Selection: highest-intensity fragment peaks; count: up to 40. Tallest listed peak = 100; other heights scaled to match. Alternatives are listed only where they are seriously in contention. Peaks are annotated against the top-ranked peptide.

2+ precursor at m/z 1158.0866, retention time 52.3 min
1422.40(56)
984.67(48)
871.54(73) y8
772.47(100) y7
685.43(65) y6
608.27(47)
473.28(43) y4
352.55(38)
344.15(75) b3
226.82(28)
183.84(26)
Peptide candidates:
- DDLLDETDVDDVVVSLVNLAR - 0.90
Modifications: none
Molecular formula: C98H163N25O39
Theoretical neutral mass: 2314.1540 Da
Intensity explained: 59%
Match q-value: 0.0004
Source protein: Sister-chromatid cohesion protein 3 (SCC3, O82265)
Location: 118-138
Order not shown by the fragments: D1-L3, L4-V13, L16-V17, N18-R21

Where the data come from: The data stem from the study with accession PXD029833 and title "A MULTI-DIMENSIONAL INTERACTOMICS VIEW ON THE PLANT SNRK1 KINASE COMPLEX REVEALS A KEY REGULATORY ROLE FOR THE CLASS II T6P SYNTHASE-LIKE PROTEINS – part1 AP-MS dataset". Species sampled: Arabidopsis thaliana. The proteins had been digested by trypsin.